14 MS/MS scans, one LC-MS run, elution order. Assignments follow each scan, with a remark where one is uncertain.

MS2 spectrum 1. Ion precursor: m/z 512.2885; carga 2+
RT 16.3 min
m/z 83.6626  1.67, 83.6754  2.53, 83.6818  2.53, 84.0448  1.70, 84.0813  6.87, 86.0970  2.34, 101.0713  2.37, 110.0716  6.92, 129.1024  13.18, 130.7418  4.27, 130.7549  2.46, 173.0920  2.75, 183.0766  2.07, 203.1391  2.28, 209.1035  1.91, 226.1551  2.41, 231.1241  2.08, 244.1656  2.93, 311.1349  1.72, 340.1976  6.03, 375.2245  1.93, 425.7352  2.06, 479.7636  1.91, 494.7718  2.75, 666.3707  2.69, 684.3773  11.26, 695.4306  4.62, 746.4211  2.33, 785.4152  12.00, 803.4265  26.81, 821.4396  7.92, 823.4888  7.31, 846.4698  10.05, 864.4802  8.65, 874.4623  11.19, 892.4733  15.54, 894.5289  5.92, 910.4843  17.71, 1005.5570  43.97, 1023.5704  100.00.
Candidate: EAQARKHAL
How sure: 99%
Modified residues: none
Monoisotopic mass: 1022.5621 Da
Intensity explained: 64%
Marked peaks:
m/z 83.6626  1.67 <none>, 83.6754  2.53 <none>, 83.6818  2.53 <none>, 84.0448  1.70 <imm(E-18)>, 84.0813  6.87 <imm(K-17)>, 86.0970  2.34 <imm(L/I)>, 101.0713  2.37 <imm(Q)>, 110.0716  6.92 <imm(H)>, 129.1024  13.18 <none>, 130.7418  4.27 <none>, 130.7549  2.46 <none>, 173.0920  2.75 <a(2)>, 183.0766  2.07 <b(2)-18>, 203.1391  2.28 <y(2)>, 209.1035  1.91 <none>, 226.1551  2.41 <none>, 231.1241  2.08 <none>, 244.1656  2.93 <none>, 311.1349  1.72 <b(3)-18>, 340.1976  6.03 <y(3)>, 375.2245  1.93 <none>, 425.7352  2.06 <none>, 479.7636  1.91 <none>, 494.7718  2.75 <none>, 666.3707  2.69 <b(6)-18>, 684.3773  11.26 <b(6)>, 695.4306  4.62 <y(6)>, 746.4211  2.33 <none>, 785.4152  12.00 <none>, 803.4265  26.81 <b(7)-18>, 821.4396  7.92 <b(7)>, 823.4888  7.31 <y(7)>, 846.4698  10.05 <none>, 864.4802  8.65 <a(8)>, 874.4623  11.19 <b(8)-18>, 892.4733  15.54 <b(8)>, 894.5289  5.92 <y(8)>, 910.4843  17.71 <none>, 1005.5570  43.97 <none>, 1023.5704  100.00 <precursor>.

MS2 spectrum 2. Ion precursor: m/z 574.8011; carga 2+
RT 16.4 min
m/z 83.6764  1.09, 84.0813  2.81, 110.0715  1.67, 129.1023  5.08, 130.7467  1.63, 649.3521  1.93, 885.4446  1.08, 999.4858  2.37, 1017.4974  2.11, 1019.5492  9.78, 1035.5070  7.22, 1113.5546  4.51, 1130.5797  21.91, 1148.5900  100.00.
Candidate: EVRDRHHSL
How sure: 90%
Modified residues: none
Monoisotopic mass: 1147.5847 Da
Intensity explained: 72%
Source protein: Protein CBFA2T2 (CBFA2T2, O43439)
Marked peaks:
m/z 83.6764  1.09 <none>, 84.0813  2.81 <none>, 110.0715  1.67 <imm(H)>, 129.1023  5.08 <none>, 130.7467  1.63 <none>, 649.3521  1.93 <y(5)>, 885.4446  1.08 <none>, 999.4858  2.37 <b(8)-18>, 1017.4974  2.11 <b(8)>, 1019.5492  9.78 <y(8)>, 1035.5070  7.22 <none>, 1113.5546  4.51 <none>, 1130.5797  21.91 <none>, 1148.5900  100.00 <precursor>.

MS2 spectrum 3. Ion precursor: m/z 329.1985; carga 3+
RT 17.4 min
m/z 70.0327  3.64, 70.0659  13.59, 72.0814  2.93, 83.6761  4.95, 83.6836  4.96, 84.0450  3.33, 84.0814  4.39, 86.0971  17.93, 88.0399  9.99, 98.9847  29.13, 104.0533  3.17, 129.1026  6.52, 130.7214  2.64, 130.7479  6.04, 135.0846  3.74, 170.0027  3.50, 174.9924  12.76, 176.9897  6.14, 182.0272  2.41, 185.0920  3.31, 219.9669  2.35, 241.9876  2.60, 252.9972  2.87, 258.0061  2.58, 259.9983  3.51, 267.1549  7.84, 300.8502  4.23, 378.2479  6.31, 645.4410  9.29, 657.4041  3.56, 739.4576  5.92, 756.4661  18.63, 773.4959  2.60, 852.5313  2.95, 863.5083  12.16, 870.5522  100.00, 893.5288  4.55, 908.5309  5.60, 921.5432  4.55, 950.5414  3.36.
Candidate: DPQTKRKL
How sure: 85%
Modified residues: none
Monoisotopic mass: 984.5716 Da
Intensity explained: 57%
Source protein: Protein transport protein Sec31A (SEC31A, O94979)
Marked peaks:
m/z 70.0327  3.64 <none>, 70.0659  13.59 <imm(P)>, 72.0814  2.93 <none>, 83.6761  4.95 <none>, 83.6836  4.96 <none>, 84.0450  3.33 <imm(Q-17)>, 84.0814  4.39 <imm(K-17)>, 86.0971  17.93 <imm(L/I)>, 88.0399  9.99 <a(1)>, 98.9847  29.13 <none>, 104.0533  3.17 <none>, 129.1026  6.52 <none>, 130.7214  2.64 <none>, 130.7479  6.04 <none>, 135.0846  3.74 <none>, 170.0027  3.50 <none>, 174.9924  12.76 <none>, 176.9897  6.14 <none>, 182.0272  2.41 <none>, 185.0920  3.31 <a(2)>, 219.9669  2.35 <none>, 241.9876  2.60 <none>, 252.9972  2.87 <none>, 258.0061  2.58 <none>, 259.9983  3.51 <none>, 267.1549  7.84 <none>, 300.8502  4.23 <none>, 378.2479  6.31 <y(6)-18^2>, 645.4410  9.29 <y(5)>, 657.4041  3.56 <none>, 739.4576  5.92 <int PQTKRK>, 756.4661  18.63 <y(6)-17>, 773.4959  2.60 <y(6)>, 852.5313  2.95 <y(7)-18>, 863.5083  12.16 <none>, 870.5522  100.00 <y(7)>, 893.5288  4.55 <none>, 908.5309  5.60 <none>, 921.5432  4.55 <none>, 950.5414  3.36 <none>.

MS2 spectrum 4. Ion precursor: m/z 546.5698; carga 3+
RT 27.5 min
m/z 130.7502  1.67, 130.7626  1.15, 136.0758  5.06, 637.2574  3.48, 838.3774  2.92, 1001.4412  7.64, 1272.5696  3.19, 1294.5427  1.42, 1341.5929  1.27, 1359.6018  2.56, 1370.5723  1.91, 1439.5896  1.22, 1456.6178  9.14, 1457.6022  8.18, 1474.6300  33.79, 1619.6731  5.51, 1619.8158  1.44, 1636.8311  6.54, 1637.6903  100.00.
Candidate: YSDRDGYGRDRDY
How sure: 85%
Modified residues: none
Monoisotopic mass: 1636.6866 Da
Intensity explained: 88%
Source protein: RNA-binding motif protein, X chromosome (RBMX, P38159)
Marked peaks:
m/z 130.7502  1.67 <none>, 130.7626  1.15 <none>, 136.0758  5.06 <imm(Y)>, 637.2574  3.48 <b(5)>, 838.3774  2.92 <none>, 1001.4412  7.64 <y(8)>, 1272.5696  3.19 <y(10)>, 1294.5427  1.42 <none>, 1341.5929  1.27 <b(11)>, 1359.6018  2.56 <none>, 1370.5723  1.91 <y(11)-17>, 1439.5896  1.22 <b(12)-17>, 1456.6178  9.14 <b(12)>, 1457.6022  8.18 <y(12)-17>, 1474.6300  33.79 <y(12)>, 1619.6731  5.51 <none>, 1619.8158  1.44 <none>, 1636.8311  6.54 <none>, 1637.6903  100.00 <precursor>.

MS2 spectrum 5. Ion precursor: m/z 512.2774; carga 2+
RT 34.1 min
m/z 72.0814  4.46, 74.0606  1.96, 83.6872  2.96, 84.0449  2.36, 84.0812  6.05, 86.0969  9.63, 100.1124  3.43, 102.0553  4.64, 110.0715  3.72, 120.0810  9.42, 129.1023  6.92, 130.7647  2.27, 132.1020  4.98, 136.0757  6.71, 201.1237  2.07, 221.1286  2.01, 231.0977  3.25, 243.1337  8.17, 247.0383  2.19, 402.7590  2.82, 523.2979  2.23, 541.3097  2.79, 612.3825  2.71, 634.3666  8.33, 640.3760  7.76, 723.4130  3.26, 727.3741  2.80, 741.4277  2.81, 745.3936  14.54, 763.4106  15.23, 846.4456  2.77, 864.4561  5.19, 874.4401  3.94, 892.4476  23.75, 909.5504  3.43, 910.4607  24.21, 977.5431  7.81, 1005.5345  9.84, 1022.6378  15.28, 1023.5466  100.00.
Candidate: FTRTKEEL
How sure: 90%
Modified residues: none
Monoisotopic mass: 1022.5397 Da
Intensity explained: 63%
Source protein: Nucleoprotein TPR (TPR, P12270)
Marked peaks:
m/z 72.0814  4.46 <none>, 74.0606  1.96 <imm(T)>, 83.6872  2.96 <none>, 84.0449  2.36 <imm(E-18)>, 84.0812  6.05 <imm(K-17)>, 86.0969  9.63 <imm(L/I)>, 100.1124  3.43 <none>, 102.0553  4.64 <imm(E)>, 110.0715  3.72 <none>, 120.0810  9.42 <imm(F)>, 129.1023  6.92 <none>, 130.7647  2.27 <none>, 132.1020  4.98 <y(1)>, 136.0757  6.71 <none>, 201.1237  2.07 <none>, 221.1286  2.01 <a(2)>, 231.0977  3.25 <none>, 243.1337  8.17 <y(2)-18>, 247.0383  2.19 <none>, 402.7590  2.82 <none>, 523.2979  2.23 <none>, 541.3097  2.79 <none>, 612.3825  2.71 <none>, 634.3666  8.33 <b(5)>, 640.3760  7.76 <none>, 723.4130  3.26 <none>, 727.3741  2.80 <none>, 741.4277  2.81 <none>, 745.3936  14.54 <b(6)-18>, 763.4106  15.23 <b(6)>, 846.4456  2.77 <none>, 864.4561  5.19 <a(7)>, 874.4401  3.94 <b(7)-18>, 892.4476  23.75 <b(7)>, 909.5504  3.43 <none>, 910.4607  24.21 <none>, 977.5431  7.81 <none>, 1005.5345  9.84 <none>, 1022.6378  15.28 <none>, 1023.5466  100.00 <precursor>.

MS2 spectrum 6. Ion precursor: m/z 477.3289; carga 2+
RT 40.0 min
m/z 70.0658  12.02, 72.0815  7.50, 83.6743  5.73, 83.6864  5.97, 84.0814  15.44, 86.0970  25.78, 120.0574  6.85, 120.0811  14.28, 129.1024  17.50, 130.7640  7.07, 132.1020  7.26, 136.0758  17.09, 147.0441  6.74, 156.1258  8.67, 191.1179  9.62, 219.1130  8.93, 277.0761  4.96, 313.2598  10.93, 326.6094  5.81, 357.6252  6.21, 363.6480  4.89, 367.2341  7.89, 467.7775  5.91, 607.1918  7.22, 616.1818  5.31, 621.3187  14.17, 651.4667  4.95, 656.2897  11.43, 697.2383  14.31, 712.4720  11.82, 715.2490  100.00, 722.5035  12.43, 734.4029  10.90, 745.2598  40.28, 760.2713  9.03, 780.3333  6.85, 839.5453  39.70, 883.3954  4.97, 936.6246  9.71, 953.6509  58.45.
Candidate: KLKVKGPAL
How sure: 55%
Marked peaks:
m/z 70.0658  12.02 <imm(P)>, 72.0815  7.50 <imm(V)>, 83.6743  5.73 <none>, 83.6864  5.97 <none>, 84.0814  15.44 <imm(K-17)>, 86.0970  25.78 <imm(L/I)>, 120.0574  6.85 <none>, 120.0811  14.28 <none>, 129.1024  17.50 <none>, 130.7640  7.07 <none>, 132.1020  7.26 <y(1)>, 136.0758  17.09 <none>, 147.0441  6.74 <none>, 156.1258  8.67 <none>, 191.1179  9.62 <none>, 219.1130  8.93 <none>, 277.0761  4.96 <none>, 313.2598  10.93 <none>, 326.6094  5.81 <none>, 357.6252  6.21 <none>, 363.6480  4.89 <none>, 367.2341  7.89 <none>, 467.7775  5.91 <none>, 607.1918  7.22 <none>, 616.1818  5.31 <none>, 621.3187  14.17 <none>, 651.4667  4.95 <none>, 656.2897  11.43 <none>, 697.2383  14.31 <none>, 712.4720  11.82 <y(7)>, 715.2490  100.00 <none>, 722.5035  12.43 <none>, 734.4029  10.90 <none>, 745.2598  40.28 <none>, 760.2713  9.03 <none>, 780.3333  6.85 <none>, 839.5453  39.70 <none>, 883.3954  4.97 <none>, 936.6246  9.71 <none>, 953.6509  58.45 <precursor>.

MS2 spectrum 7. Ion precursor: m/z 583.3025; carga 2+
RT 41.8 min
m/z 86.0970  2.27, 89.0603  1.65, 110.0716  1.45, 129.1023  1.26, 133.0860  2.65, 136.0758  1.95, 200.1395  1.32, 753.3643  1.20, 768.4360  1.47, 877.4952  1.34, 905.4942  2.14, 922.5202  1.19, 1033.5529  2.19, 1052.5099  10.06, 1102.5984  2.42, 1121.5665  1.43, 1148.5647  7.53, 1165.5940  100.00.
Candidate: REERAQYTL
How sure: 60%
Alternative assignments: KRQELSYQN [10%]
Different peptides fit this precursor.
Marked peaks (top candidate):
m/z 86.0970  2.27 <imm(L/I)>, 89.0603  1.65 <none>, 110.0716  1.45 <none>, 129.1023  1.26 <none>, 133.0860  2.65 <none>, 136.0758  1.95 <imm(Y)>, 200.1395  1.32 <none>, 753.3643  1.20 <b(6)-17>, 768.4360  1.47 <none>, 877.4952  1.34 <none>, 905.4942  2.14 <none>, 922.5202  1.19 <none>, 1033.5529  2.19 <none>, 1052.5099  10.06 <none>, 1102.5984  2.42 <none>, 1121.5665  1.43 <none>, 1148.5647  7.53 <none>, 1165.5940  100.00 <precursor>.

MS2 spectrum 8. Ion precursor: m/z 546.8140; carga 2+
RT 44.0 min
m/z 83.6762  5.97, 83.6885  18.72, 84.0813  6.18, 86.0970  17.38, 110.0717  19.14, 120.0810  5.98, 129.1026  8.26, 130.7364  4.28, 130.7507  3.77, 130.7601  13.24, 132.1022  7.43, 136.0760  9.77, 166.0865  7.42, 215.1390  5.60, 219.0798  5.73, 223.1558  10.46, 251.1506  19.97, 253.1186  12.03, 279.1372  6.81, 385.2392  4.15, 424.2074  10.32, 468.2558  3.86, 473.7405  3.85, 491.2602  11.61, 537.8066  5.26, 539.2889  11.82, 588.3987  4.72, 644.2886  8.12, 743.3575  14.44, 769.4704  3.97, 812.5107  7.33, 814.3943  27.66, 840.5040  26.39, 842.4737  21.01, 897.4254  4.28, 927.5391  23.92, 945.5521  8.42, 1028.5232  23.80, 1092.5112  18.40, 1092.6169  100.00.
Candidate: HLKKVYASF
How sure: 99%
Modified residues: none
Monoisotopic mass: 1091.6128 Da
Intensity explained: 57%
Source protein: Bax inhibitor 1 (TMBIM6, P55061)
Marked peaks:
m/z 83.6762  5.97 <none>, 83.6885  18.72 <none>, 84.0813  6.18 <imm(K-17)>, 86.0970  17.38 <imm(L/I)>, 110.0717  19.14 <imm(H)>, 120.0810  5.98 <imm(F)>, 129.1026  8.26 <none>, 130.7364  4.28 <none>, 130.7507  3.77 <none>, 130.7601  13.24 <none>, 132.1022  7.43 <none>, 136.0760  9.77 <imm(Y)>, 166.0865  7.42 <y(1)>, 215.1390  5.60 <none>, 219.0798  5.73 <none>, 223.1558  10.46 <a(2)>, 251.1506  19.97 <b(2)>, 253.1186  12.03 <y(2)>, 279.1372  6.81 <none>, 385.2392  4.15 <b(6)^2>, 424.2074  10.32 <none>, 468.2558  3.86 <none>, 473.7405  3.85 <none>, 491.2602  11.61 <none>, 537.8066  5.26 <precursor-18^2>, 539.2889  11.82 <none>, 588.3987  4.72 <b(5)-18>, 644.2886  8.12 <none>, 743.3575  14.44 <none>, 769.4704  3.97 <b(6)>, 812.5107  7.33 <a(7)>, 814.3943  27.66 <none>, 840.5040  26.39 <b(7)>, 842.4737  21.01 <y(7)>, 897.4254  4.28 <none>, 927.5391  23.92 <b(8)>, 945.5521  8.42 <none>, 1028.5232  23.80 <none>, 1092.5112  18.40 <none>, 1092.6169  100.00 <precursor>.

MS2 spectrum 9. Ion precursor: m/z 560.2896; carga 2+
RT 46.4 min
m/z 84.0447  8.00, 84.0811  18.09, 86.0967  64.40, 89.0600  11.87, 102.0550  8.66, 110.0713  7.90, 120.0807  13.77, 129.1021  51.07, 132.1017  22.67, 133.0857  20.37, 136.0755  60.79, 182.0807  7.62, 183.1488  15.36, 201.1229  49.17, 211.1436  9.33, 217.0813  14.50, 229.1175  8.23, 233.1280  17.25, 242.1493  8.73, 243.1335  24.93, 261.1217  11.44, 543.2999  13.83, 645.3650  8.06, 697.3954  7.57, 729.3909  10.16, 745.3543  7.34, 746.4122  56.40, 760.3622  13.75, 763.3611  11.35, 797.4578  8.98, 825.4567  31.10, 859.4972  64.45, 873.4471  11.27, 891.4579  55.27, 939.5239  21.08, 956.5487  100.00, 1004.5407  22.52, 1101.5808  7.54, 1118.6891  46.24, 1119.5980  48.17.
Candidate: DIKQKDMEL
How sure: 99%
Modified residues: none
Monoisotopic mass: 1118.5642 Da
Intensity explained: 31%
Source protein: RNA polymerase II-associated protein 3 (RPAP3, Q9H6T3)
Marked peaks:
m/z 84.0447  8.00 <imm(E-18)>, 84.0811  18.09 <imm(K-17)>, 86.0967  64.40 <imm(L/I)>, 89.0600  11.87 <none>, 102.0550  8.66 <imm(E)>, 110.0713  7.90 <none>, 120.0807  13.77 <none>, 129.1021  51.07 <none>, 132.1017  22.67 <y(1)>, 133.0857  20.37 <none>, 136.0755  60.79 <none>, 182.0807  7.62 <none>, 183.1488  15.36 <none>, 201.1229  49.17 <a(2)>, 211.1436  9.33 <none>, 217.0813  14.50 <none>, 229.1175  8.23 <b(2)>, 233.1280  17.25 <none>, 242.1493  8.73 <none>, 243.1335  24.93 <y(2)-18>, 261.1217  11.44 <none>, 543.2999  13.83 <none>, 645.3650  8.06 <none>, 697.3954  7.57 <none>, 729.3909  10.16 <none>, 745.3543  7.34 <y(6)-18>, 746.4122  56.40 <none>, 760.3622  13.75 <none>, 763.3611  11.35 <y(6)>, 797.4578  8.98 <none>, 825.4567  31.10 <none>, 859.4972  64.45 <none>, 873.4471  11.27 <y(7)-18>, 891.4579  55.27 <y(7)>, 939.5239  21.08 <none>, 956.5487  100.00 <none>, 1004.5407  22.52 <y(8)>, 1101.5808  7.54 <none>, 1118.6891  46.24 <none>, 1119.5980  48.17 <none>.

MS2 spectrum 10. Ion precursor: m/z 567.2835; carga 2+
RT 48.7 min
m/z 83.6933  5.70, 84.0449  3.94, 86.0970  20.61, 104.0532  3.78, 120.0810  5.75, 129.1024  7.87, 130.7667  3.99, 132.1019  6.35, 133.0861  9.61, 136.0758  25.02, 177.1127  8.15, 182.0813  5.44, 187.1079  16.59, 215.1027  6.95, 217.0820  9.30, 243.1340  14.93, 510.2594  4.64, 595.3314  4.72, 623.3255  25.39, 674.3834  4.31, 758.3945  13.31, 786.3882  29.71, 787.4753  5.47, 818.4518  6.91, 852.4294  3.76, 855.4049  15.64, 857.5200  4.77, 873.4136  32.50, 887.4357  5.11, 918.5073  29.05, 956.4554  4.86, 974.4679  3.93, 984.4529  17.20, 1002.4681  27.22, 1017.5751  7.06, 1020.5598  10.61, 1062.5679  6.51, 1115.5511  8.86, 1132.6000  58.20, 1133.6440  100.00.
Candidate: DLRTHYSEL
How sure: 99%
Modified residues: none
Monoisotopic mass: 1132.5513 Da
Intensity explained: 42%
Source protein: Plectin (PLEC, Q15149)
Marked peaks:
m/z 83.6933  5.70 <none>, 84.0449  3.94 <imm(E-18)>, 86.0970  20.61 <imm(L/I)>, 104.0532  3.78 <none>, 120.0810  5.75 <none>, 129.1024  7.87 <none>, 130.7667  3.99 <none>, 132.1019  6.35 <y(1)>, 133.0861  9.61 <none>, 136.0758  25.02 <imm(Y)>, 177.1127  8.15 <none>, 182.0813  5.44 <none>, 187.1079  16.59 <none>, 215.1027  6.95 <none>, 217.0820  9.30 <none>, 243.1340  14.93 <y(2)-18>, 510.2594  4.64 <none>, 595.3314  4.72 <a(5)>, 623.3255  25.39 <b(5)>, 674.3834  4.31 <none>, 758.3945  13.31 <a(6)>, 786.3882  29.71 <b(6)>, 787.4753  5.47 <none>, 818.4518  6.91 <none>, 852.4294  3.76 <none>, 855.4049  15.64 <b(7)-18>, 857.5200  4.77 <none>, 873.4136  32.50 <b(7)>, 887.4357  5.11 <y(7)-18>, 918.5073  29.05 <none>, 956.4554  4.86 <none>, 974.4679  3.93 <a(8)>, 984.4529  17.20 <b(8)-18>, 1002.4681  27.22 <b(8)>, 1017.5751  7.06 <none>, 1020.5598  10.61 <none>, 1062.5679  6.51 <none>, 1115.5511  8.86 <none>, 1132.6000  58.20 <none>, 1133.6440  100.00 <none>.

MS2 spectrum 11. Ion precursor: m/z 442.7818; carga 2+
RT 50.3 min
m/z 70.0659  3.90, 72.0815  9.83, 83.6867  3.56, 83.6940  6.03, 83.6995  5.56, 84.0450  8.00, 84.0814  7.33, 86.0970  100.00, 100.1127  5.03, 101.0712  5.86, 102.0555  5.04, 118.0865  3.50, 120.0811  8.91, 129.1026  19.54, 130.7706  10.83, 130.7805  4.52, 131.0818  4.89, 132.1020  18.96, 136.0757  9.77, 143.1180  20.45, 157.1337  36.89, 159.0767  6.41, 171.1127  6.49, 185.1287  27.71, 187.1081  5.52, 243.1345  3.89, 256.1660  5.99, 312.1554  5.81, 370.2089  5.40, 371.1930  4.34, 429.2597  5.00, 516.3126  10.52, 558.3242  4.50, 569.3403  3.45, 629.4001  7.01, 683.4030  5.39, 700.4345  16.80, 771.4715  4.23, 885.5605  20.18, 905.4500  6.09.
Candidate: LAALKQQL
How sure: 99%
Modified residues: none
Monoisotopic mass: 883.5491 Da
Intensity explained: 59%
Source protein: Dynactin subunit 2 (DCTN2, Q13561)
Marked peaks:
m/z 70.0659  3.90 <none>, 72.0815  9.83 <none>, 83.6867  3.56 <none>, 83.6940  6.03 <none>, 83.6995  5.56 <none>, 84.0450  8.00 <imm(Q-17)>, 84.0814  7.33 <imm(K-17)>, 86.0970  100.00 <imm(L/I)>, 100.1127  5.03 <none>, 101.0712  5.86 <imm(Q)>, 102.0555  5.04 <none>, 118.0865  3.50 <none>, 120.0811  8.91 <none>, 129.1026  19.54 <none>, 130.7706  10.83 <none>, 130.7805  4.52 <none>, 131.0818  4.89 <none>, 132.1020  18.96 <y(1)>, 136.0757  9.77 <none>, 143.1180  20.45 <none>, 157.1337  36.89 <a(2)>, 159.0767  6.41 <none>, 171.1127  6.49 <none>, 185.1287  27.71 <b(2)>, 187.1081  5.52 <none>, 243.1345  3.89 <y(2)-17>, 256.1660  5.99 <b(3)>, 312.1554  5.81 <none>, 370.2089  5.40 <y(3)-18>, 371.1930  4.34 <y(3)-17>, 429.2597  5.00 <none>, 516.3126  10.52 <y(4)>, 558.3242  4.50 <none>, 569.3403  3.45 <none>, 629.4001  7.01 <y(5)>, 683.4030  5.39 <y(6)-17>, 700.4345  16.80 <y(6)>, 771.4715  4.23 <y(7)>, 885.5605  20.18 <none>, 905.4500  6.09 <none>.

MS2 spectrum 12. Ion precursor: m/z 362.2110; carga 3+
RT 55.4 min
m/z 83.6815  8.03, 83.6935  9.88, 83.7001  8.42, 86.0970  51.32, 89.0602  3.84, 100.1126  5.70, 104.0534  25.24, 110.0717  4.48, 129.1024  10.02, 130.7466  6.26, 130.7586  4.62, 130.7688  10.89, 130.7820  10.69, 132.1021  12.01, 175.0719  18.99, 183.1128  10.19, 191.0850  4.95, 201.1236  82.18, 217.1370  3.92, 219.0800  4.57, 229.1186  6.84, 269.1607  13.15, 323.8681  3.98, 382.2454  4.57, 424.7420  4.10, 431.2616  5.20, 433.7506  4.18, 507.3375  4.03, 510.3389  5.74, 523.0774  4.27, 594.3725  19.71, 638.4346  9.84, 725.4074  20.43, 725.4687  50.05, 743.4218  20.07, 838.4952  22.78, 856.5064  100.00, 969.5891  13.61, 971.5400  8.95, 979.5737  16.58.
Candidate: DLMSKKIHL
How sure: 99%
Modified residues: none
Monoisotopic mass: 1083.6111 Da
Intensity explained: 66%
Source protein: Leucine--tRNA ligase, cytoplasmic (LARS1, Q9P2J5)
Marked peaks:
m/z 83.6815  8.03 <none>, 83.6935  9.88 <none>, 83.7001  8.42 <none>, 86.0970  51.32 <imm(L/I)>, 89.0602  3.84 <none>, 100.1126  5.70 <none>, 104.0534  25.24 <imm(M)>, 110.0717  4.48 <imm(H)>, 129.1024  10.02 <none>, 130.7466  6.26 <none>, 130.7586  4.62 <none>, 130.7688  10.89 <none>, 130.7820  10.69 <none>, 132.1021  12.01 <y(1)>, 175.0719  18.99 <none>, 183.1128  10.19 <none>, 191.0850  4.95 <int MS-28>, 201.1236  82.18 <a(2)>, 217.1370  3.92 <none>, 219.0800  4.57 <int MS>, 229.1186  6.84 <b(2)>, 269.1607  13.15 <y(2)>, 323.8681  3.98 <y(8)^3>, 382.2454  4.57 <y(3)>, 424.7420  4.10 <none>, 431.2616  5.20 <none>, 433.7506  4.18 <none>, 507.3375  4.03 <int KKIH>, 510.3389  5.74 <y(4)>, 523.0774  4.27 <none>, 594.3725  19.71 <none>, 638.4346  9.84 <y(5)>, 725.4074  20.43 <none>, 725.4687  50.05 <y(6)>, 743.4218  20.07 <none>, 838.4952  22.78 <y(7)-18>, 856.5064  100.00 <y(7)>, 969.5891  13.61 <y(8)>, 971.5400  8.95 <none>, 979.5737  16.58 <none>.

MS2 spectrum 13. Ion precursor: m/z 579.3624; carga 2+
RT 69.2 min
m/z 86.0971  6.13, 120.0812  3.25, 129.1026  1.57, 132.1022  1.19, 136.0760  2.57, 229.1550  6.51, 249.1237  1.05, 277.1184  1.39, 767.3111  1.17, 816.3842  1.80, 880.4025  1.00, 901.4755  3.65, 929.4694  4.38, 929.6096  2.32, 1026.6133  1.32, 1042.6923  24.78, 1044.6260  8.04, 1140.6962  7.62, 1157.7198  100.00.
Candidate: DIRRKLLML
How sure: 90%
Modified residues: none
Monoisotopic mass: 1156.7114 Da
Intensity explained: 76%
Source protein: Serine-protein kinase ATM (ATM, Q13315)
Marked peaks:
m/z 86.0971  6.13 <imm(L/I)>, 120.0812  3.25 <none>, 129.1026  1.57 <none>, 132.1022  1.19 <y(1)>, 136.0760  2.57 <none>, 229.1550  6.51 <none>, 249.1237  1.05 <none>, 277.1184  1.39 <none>, 767.3111  1.17 <none>, 816.3842  1.80 <none>, 880.4025  1.00 <none>, 901.4755  3.65 <none>, 929.4694  4.38 <none>, 929.6096  2.32 <y(7)>, 1026.6133  1.32 <b(8)>, 1042.6923  24.78 <y(8)>, 1044.6260  8.04 <none>, 1140.6962  7.62 <none>, 1157.7198  100.00 <precursor>.

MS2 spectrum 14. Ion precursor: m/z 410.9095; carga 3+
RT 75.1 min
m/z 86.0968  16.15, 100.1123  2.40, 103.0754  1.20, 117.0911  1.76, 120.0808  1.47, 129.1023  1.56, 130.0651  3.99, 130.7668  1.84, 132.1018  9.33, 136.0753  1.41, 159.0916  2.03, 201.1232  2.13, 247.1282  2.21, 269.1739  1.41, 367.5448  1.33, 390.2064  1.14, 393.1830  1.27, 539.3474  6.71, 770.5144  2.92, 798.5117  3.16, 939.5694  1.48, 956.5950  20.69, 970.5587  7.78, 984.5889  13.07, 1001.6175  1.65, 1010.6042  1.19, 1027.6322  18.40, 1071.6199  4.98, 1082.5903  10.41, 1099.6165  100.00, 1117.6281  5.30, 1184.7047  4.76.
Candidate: RLKMRLWDL
How sure: 90%
Modified residues: none
Monoisotopic mass: 1229.7067 Da
Intensity explained: 72%
Source protein: Interferon-induced 35 kDa protein (IFI35, P80217)
Marked peaks:
m/z 86.0968  16.15 <imm(L/I)>, 100.1123  2.40 <none>, 103.0754  1.20 <none>, 117.0911  1.76 <none>, 120.0808  1.47 <none>, 129.1023  1.56 <none>, 130.0651  3.99 <none>, 130.7668  1.84 <none>, 132.1018  9.33 <y(1)>, 136.0753  1.41 <none>, 159.0916  2.03 <imm(W)>, 201.1232  2.13 <none>, 247.1282  2.21 <y(2)>, 269.1739  1.41 <none>, 367.5448  1.33 <none>, 390.2064  1.14 <none>, 393.1830  1.27 <none>, 539.3474  6.71 <none>, 770.5144  2.92 <a(6)>, 798.5117  3.16 <b(6)>, 939.5694  1.48 <none>, 956.5950  20.69 <a(7)>, 970.5587  7.78 <none>, 984.5889  13.07 <b(7)>, 1001.6175  1.65 <none>, 1010.6042  1.19 <none>, 1027.6322  18.40 <none>, 1071.6199  4.98 <a(8)>, 1082.5903  10.41 <b(8)-17>, 1099.6165  100.00 <b(8)>, 1117.6281  5.30 <none>, 1184.7047  4.76 <none>.

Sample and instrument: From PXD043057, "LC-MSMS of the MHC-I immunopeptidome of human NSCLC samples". Sample species: Homo sapiens. Recorded for this sample: material: lung tumor tissue; clinical group: non-small cell lung carcinoma; extract: MHC class I immunoprecipitation (W6/32), eluted peptides. Undigested sample; no protease applied. Data were collected on orbitrap.